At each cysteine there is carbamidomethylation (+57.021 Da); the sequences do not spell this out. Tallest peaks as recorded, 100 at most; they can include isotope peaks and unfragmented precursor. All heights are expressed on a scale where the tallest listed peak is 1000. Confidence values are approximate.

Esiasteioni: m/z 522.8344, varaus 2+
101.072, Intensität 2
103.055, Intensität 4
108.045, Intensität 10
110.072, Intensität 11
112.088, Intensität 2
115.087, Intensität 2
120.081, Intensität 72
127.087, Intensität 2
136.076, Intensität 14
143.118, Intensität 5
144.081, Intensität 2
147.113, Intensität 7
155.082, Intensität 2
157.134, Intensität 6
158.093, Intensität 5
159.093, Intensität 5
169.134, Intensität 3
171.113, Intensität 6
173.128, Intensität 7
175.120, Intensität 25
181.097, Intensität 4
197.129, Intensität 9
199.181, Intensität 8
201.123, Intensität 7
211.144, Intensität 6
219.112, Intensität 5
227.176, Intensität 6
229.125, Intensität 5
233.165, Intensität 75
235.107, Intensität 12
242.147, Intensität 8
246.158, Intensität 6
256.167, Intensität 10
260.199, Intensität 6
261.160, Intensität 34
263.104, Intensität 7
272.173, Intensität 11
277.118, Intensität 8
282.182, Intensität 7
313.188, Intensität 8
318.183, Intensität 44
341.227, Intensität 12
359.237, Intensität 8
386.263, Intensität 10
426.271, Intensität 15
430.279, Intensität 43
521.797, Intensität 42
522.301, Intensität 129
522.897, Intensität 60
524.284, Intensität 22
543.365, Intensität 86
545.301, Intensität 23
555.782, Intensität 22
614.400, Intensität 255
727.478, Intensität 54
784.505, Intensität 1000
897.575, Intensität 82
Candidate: FLGLALALAR
Est. probability: 0.99
Alternatives: -
PTMs: none
Calculated mass: 1043.6492 Da
Mass error: +4.9 ppm
Matched intensity: 74%
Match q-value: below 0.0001
Neutral mass: 1043.654 Da
Order taken from the database: F1-L2
Matched peaks: 784.51: y(8), 614.40: y(6), 543.37: y(5), 233.17: a(2), 120.08: imm(F), 727.48: y(7), 318.18: b(3), 430.28: y(4), 261.16: b(2), 175.12: y(1), 341.23: y(3)-H2O, 256.17: int. ALA, 359.24: y(3), 246.16: y(2), 171.11: int. LG, 158.09: y(1)-NH3, 143.12: int. LG-CO, 112.09: imm(R-NH3)

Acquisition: Species listed for the study: Homo sapiens and Toxoplasma gondii RH. Conditions of this sample: strain: RH AP2XII-1 mAID / AP2XI-2 mAID; material: infected human foreskin fibroblast cells; genotype: AP2XII-1 and AP2XI-2 conditional double knockdown (auxin-inducible degron); treatment: indole-3-acetic acid (AP2 depletion); time: 48 h; medium: DMEM with 10% fetal bovine serum. The proteins had been digested by trypsin. The data come from Q Exactive HF.